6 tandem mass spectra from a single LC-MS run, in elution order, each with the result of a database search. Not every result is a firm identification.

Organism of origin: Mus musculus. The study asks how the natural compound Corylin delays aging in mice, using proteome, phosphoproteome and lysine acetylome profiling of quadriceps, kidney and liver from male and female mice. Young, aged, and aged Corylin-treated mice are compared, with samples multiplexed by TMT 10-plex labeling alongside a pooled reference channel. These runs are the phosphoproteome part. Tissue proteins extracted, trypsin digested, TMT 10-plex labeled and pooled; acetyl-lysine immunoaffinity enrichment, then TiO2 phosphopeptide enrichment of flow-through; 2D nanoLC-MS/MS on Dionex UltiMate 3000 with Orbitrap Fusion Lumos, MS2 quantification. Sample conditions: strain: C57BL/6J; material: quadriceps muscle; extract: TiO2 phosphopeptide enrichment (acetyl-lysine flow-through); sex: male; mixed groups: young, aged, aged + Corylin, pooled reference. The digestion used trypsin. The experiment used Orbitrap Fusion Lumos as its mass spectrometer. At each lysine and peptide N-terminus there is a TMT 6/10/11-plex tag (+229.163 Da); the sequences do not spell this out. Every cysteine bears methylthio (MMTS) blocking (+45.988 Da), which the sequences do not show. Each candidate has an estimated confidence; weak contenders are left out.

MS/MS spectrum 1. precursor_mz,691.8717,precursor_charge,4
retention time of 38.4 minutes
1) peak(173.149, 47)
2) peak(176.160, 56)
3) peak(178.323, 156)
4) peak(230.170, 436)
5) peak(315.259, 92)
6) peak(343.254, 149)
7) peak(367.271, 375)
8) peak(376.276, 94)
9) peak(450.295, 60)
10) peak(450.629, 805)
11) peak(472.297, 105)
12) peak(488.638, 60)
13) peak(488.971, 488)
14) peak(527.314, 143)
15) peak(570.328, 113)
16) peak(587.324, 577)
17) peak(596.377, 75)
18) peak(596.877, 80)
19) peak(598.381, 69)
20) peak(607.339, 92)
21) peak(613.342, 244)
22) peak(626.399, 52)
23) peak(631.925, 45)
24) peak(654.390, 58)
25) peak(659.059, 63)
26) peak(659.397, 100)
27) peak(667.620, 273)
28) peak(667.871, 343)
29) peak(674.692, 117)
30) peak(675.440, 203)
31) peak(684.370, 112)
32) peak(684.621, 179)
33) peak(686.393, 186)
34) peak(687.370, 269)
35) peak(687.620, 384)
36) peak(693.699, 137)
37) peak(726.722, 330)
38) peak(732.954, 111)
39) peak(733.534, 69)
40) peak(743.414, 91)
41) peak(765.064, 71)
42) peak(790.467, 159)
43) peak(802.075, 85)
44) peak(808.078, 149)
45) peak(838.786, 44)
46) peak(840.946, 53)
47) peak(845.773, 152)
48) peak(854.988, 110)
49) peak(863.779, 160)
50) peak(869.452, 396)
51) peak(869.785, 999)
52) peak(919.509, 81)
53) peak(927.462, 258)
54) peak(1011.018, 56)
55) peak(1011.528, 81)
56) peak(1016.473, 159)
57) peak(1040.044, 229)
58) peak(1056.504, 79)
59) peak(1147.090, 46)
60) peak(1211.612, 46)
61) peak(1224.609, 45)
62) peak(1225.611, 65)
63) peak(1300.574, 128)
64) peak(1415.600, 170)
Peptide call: IEDVGS[-18.0106]DEEDDSGKDKK (70%); else IEDVGSD[-18.0106]EEDDSGKDKK (15%)
Fragment assignments (first sequence):
376.276	y1
733.534	y2
367.271	y2^2
631.925	y5^2
675.440	y6^2
450.629	y6^3
732.954	y7^2
488.971	y7^3
790.467	y8^2
527.314	y8^3
854.988	y9^2
570.328	y9^3
919.509	y10^2
613.342	y10^3
1011.528	y12^2
674.692	y12^3
1040.044	y13^2
693.699	y13^3
726.722	y14^3
1147.090	y15^2
765.064	y15^3
1211.612	y16^2
808.078	y16^3
343.254	b1
472.297	b2
587.324	b3
686.393	b4
743.414	b5
927.462	b7
1056.504	b8
1300.574	b10
1415.600	b11
1016.473	b15^2
315.259	a1
687.370	prec-H2O^4
687.620	prec-NH3^4
230.170	cleaved tag

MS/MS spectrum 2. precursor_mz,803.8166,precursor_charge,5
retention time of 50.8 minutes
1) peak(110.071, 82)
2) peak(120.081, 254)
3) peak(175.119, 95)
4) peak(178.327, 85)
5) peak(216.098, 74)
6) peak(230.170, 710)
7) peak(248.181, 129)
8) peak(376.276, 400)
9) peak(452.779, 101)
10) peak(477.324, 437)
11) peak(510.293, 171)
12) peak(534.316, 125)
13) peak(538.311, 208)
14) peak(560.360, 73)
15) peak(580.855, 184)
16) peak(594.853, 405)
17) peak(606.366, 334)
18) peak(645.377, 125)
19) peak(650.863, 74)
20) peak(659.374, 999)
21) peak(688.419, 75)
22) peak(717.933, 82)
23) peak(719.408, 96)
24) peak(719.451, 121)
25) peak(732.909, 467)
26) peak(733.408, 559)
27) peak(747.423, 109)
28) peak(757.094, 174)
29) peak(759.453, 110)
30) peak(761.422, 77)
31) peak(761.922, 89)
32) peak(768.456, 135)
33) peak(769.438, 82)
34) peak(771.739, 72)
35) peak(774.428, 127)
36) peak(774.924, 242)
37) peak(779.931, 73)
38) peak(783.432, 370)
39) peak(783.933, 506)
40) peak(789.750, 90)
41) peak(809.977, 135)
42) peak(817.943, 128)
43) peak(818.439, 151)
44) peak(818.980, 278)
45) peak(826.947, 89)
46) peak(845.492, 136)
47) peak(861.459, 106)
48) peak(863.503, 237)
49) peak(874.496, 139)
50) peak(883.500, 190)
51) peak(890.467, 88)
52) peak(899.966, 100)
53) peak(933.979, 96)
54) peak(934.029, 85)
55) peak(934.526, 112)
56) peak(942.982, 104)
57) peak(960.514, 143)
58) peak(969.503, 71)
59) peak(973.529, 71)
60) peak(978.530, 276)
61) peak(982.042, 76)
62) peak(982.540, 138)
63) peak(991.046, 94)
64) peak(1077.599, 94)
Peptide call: TKSENGLEFTSSGSANT[+79.9663]ETTKVN[+0.9840]GSLETK (90%)
Precursor error: -0.7 ppm
Fragment assignments:
376.276	y1
477.324	y2
606.366	y3
719.451	y4
863.503	y6
978.530	y7
1077.599	y8
717.933	y9^2
768.456	y10^2
818.980	y11^2
883.500	y12^2
452.779	b4^2
538.311	b6^2
594.853	b7^2
659.374	b8^2
732.909	b9^2
783.432	b10^2
826.947	b11^2
845.492	y6-H2O
960.514	y7-H2O
759.453	y10-H2O^2
809.977	y11-H2O^2
874.496	y12-H2O^2
982.042	y14-H3PO4^2
650.863	b8-NH3^2
774.428	b10-H2O^2
774.924	b10-NH3^2
817.943	b11-H2O^2
818.439	b11-NH3^2
861.459	b12-H2O^2
890.467	b13-NH3^2
933.979	b14-NH3^2
969.503	b15-NH3^2
216.098	int. GSA
560.360	int. TTK
120.081	immonium F
230.170	cleaved tag
733.408	b9^2+i
783.933	b10^2+i
982.540	y14-H3PO4^2+i

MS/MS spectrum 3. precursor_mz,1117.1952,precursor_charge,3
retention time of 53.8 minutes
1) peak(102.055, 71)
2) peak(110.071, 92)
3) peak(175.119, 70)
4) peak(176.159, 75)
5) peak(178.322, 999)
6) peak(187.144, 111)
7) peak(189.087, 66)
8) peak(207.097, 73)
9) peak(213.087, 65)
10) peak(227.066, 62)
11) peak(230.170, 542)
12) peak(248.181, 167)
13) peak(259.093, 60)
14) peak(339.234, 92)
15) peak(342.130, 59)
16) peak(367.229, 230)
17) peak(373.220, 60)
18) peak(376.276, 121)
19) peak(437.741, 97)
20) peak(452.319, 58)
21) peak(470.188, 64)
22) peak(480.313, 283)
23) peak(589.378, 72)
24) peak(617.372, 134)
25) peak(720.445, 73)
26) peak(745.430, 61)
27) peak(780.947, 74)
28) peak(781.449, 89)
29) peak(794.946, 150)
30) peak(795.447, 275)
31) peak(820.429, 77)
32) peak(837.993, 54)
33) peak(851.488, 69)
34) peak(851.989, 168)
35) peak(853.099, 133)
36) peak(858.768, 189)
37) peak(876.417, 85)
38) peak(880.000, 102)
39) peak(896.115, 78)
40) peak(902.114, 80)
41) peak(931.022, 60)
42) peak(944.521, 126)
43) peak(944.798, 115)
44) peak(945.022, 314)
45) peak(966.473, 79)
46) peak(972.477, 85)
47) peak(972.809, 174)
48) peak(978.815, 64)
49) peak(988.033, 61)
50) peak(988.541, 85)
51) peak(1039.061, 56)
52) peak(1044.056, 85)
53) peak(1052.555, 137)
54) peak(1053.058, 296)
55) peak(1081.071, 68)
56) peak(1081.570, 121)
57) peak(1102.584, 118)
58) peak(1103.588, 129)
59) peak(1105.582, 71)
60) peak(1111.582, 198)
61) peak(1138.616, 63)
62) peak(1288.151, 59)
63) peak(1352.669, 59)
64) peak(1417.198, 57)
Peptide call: HIHQELDKELGESEGLS[+79.9663]DDEETIST (55%); else HIHQELDKELGESEGLSDDEET[+79.9663]IST (40%); else HIHQELDKELGESEGLSDDEETIS[+79.9663]T (5%)
Fragment assignments (first sequence):
207.097	y2
367.229	b1
480.313	b2
617.372	b3
745.430	b4
373.220	b4^2
437.741	b5^2
1102.584	b7
794.946	b9^2
851.488	b10^2
880.000	b11^2
944.521	b12^2
988.033	b13^2
1052.555	b14^2
1081.071	b15^2
102.055	y1-H2O
189.087	y2-H2O
339.234	a1
452.319	a2
589.378	a3
110.071	immonium H
230.170	cleaved tag
795.447	b9^2+i
988.541	b13^2+i
1053.058	b14^2+i
1081.570	b15^2+i
1103.588	b7+i

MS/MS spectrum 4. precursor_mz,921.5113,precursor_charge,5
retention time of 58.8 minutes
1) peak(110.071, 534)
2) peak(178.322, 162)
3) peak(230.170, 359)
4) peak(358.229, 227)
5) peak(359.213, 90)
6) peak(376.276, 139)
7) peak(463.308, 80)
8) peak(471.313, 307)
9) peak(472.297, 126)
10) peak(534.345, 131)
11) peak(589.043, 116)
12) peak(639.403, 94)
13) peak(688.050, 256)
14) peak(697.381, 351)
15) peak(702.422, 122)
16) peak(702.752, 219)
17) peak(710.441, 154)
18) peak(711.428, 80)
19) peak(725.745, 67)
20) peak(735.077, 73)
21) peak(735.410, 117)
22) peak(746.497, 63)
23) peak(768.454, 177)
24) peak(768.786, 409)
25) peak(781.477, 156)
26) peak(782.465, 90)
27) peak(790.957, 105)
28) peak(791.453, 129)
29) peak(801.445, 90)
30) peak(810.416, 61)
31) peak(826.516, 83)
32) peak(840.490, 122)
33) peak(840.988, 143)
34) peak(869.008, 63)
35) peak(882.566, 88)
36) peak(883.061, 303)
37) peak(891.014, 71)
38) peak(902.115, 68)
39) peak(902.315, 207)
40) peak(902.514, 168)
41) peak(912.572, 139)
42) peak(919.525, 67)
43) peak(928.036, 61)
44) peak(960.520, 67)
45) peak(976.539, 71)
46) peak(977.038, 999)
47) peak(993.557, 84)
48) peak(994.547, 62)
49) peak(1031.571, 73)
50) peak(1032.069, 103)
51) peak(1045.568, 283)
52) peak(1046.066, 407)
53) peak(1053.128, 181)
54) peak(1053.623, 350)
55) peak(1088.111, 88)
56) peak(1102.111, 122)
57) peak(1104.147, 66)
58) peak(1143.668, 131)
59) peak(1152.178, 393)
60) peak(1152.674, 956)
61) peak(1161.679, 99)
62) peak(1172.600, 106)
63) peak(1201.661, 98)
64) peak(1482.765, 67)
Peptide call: QLPAAAPDKTEVTGDHIPTPQDLPQ[+0.9840]RKPS[+79.9663]LVASK (70%); else QLPAAAPDKTEVTGDHIPTPQ[+0.9840]DLPQRKPS[+79.9663]LVASK (10%)
Fragment assignments (first sequence):
376.276	y1
463.308	y2
534.345	y3
746.497	y5
358.229	b1
471.313	b2
639.403	b4
710.441	b5
781.477	b6
993.557	b8
790.957	b11^2
840.490	b12^2
891.014	b13^2
919.525	b14^2
977.038	b15^2
1045.568	b16^2
697.381	b16^3
1102.111	b17^2
735.077	b17^3
912.572	y7-H3PO4
826.516	y11-H3PO4^2
883.061	y12-H3PO4^2
1053.128	y15-H3PO4^2
1152.178	y17-H3PO4^2
976.539	b8-NH3
110.071	immonium H
230.170	cleaved tag
735.410	b17^3+i
791.453	b11^2+i
840.988	b12^2+i
1046.066	b16^2+i
1053.623	y15-H3PO4^2+i
1152.674	y17-H3PO4^2+i

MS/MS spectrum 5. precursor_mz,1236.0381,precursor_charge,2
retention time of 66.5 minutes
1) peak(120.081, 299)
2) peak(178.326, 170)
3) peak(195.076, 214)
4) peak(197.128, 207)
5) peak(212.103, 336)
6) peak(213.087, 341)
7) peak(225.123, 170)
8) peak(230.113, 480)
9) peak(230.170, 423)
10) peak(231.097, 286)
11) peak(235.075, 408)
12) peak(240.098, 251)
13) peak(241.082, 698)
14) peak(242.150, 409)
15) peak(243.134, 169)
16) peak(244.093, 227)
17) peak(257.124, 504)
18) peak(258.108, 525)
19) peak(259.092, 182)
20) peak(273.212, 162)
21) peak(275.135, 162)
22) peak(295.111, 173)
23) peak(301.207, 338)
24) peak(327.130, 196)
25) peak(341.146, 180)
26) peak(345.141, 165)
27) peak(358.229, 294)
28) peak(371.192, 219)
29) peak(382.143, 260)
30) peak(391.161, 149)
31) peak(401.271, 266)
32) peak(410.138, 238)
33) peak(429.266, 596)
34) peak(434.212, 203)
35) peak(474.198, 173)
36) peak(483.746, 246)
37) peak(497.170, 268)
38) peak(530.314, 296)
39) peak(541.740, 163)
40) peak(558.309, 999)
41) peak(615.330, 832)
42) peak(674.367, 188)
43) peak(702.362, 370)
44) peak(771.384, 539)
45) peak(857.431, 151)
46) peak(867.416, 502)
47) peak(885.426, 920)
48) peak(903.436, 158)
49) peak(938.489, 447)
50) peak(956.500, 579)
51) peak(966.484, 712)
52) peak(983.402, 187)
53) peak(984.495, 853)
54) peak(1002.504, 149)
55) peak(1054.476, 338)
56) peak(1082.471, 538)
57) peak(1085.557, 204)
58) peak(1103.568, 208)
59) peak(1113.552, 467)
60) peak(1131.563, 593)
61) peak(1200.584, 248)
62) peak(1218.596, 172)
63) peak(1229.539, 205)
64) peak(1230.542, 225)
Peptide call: AGAEGSS[+79.9663]NVFSM[+15.9949]FDQTQIQE (98%)
Precursor error: +2.2 ppm
Cleavage: one end was not made by the enzyme
Fragment assignments:
301.207	b1
358.229	b2
429.266	b3
558.309	b4
615.330	b5
702.362	b6
983.402	b8
1082.471	b9
1229.539	b10
258.108	y2-H2O
259.092	y2-NH3
371.192	y3-H2O
771.384	b7-H3PO4
885.426	b8-H3PO4
984.495	b9-H3PO4
1131.563	b10-H3PO4
1218.596	b11-H3PO4
273.212	a1
401.271	a3
530.314	a4
674.367	a6
1054.476	a9
212.103	int. QT-H2O
230.113	int. QT
235.075	int. SM[+15.9949]
242.150	int. QI
244.093	int. DQ
295.111	int. M[+15.9949]F
327.130	int. DQT-H2O
345.141	int. DQT
382.143	int. FSM[+15.9949]
391.161	int. FDQ
410.138	int. M[+15.9949]FD
497.170	int. SM[+15.9949]FD
120.081	immonium F
230.170	cleaved tag
1230.542	b10+i

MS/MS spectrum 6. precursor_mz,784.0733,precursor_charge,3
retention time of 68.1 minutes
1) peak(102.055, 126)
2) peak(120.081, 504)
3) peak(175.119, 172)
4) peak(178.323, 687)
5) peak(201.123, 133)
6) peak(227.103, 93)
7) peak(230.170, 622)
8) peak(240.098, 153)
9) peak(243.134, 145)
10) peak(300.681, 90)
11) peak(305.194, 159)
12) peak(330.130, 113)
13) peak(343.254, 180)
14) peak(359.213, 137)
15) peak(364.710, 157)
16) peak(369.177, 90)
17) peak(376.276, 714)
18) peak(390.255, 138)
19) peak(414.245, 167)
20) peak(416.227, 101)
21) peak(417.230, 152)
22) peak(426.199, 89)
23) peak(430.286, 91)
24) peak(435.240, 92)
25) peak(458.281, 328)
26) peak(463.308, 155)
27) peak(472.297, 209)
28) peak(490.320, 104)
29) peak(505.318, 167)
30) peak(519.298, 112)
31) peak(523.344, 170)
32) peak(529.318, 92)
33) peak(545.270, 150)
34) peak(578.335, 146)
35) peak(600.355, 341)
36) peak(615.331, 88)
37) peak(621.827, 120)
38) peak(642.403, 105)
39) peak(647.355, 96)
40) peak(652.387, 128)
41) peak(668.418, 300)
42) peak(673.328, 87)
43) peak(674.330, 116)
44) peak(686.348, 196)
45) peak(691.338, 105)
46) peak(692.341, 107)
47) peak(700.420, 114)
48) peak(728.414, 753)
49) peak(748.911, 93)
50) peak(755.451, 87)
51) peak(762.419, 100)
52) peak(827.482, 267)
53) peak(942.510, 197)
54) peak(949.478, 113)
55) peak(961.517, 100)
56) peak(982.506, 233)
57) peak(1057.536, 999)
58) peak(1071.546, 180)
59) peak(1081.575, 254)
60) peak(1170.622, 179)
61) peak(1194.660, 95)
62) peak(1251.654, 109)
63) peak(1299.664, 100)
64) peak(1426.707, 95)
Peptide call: LEQQVDDLESSLEQEK isolated at M+2 (95%)
Fragment assignments:
376.276	y1
505.318	y2
762.419	y4
343.254	b1
472.297	b2
600.355	b3
728.414	b4
827.482	b5
942.510	b6
1057.536	b7
1170.622	b8
1299.664	b9
700.420	a4
330.130	int. VDD
102.055	immonium E
230.170	cleaved tag